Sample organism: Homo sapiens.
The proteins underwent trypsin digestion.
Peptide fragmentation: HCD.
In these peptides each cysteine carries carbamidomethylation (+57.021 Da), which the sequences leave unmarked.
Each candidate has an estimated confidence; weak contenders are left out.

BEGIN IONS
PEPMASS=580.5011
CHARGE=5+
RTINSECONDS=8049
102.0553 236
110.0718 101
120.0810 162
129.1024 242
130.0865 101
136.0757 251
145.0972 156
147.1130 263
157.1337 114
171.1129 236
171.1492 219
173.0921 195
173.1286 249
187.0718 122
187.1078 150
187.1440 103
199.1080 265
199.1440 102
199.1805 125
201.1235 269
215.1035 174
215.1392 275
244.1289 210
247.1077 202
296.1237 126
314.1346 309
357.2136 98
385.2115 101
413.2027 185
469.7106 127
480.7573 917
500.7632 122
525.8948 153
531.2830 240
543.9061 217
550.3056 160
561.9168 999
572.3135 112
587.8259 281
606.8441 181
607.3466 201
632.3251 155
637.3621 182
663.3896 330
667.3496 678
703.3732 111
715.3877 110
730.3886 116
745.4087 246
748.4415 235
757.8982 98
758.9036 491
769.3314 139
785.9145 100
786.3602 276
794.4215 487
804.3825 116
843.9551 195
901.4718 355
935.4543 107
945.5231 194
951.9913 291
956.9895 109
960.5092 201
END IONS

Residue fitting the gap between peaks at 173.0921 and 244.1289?
Peak-to-peak difference 71.0368; matches alanine (A), residue mass 71.0371.

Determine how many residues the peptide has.
It contains 27 residues.

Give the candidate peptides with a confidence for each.
TAAINADELPTDVAGGEVLLDRHQQHK
Conf.: confident, 99%
Runners-up: none in contention

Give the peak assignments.
102.0553 -> E immonium, 110.0718 -> H immonium, 129.1024 -> y1-H2O, 130.0865 -> y1-NH3, 145.0972 -> a2, 147.1130 -> y1, 173.0921 -> b2, 244.1289 -> b3, 296.1237 -> int PTD-H2O, 314.1346 -> int PTD, 357.2136 -> b4, 413.2027 -> int PTDV, 531.2830 -> y8^2+, 587.8259 -> y9^2+, 637.3621 -> y10^2+, 667.3496 -> y18^3+, 730.3886 -> y12^2+, 758.9036 -> y13^2+, 769.3314 -> b8-NH3, 785.9145 -> y14-NH3^2+, 786.3602 -> b8, 794.4215 -> y14^2+, 843.9551 -> y15^2+, 901.4718 -> y16^2+, 951.9913 -> y17^2+

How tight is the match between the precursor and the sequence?
The theoretical value, m/z 580.4999, yields a relative error of +2.1 ppm.

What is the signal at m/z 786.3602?
The peak at m/z 786.3602 is assigned to b8, which represents the first 8 residues (TAAINADE), charge 1+.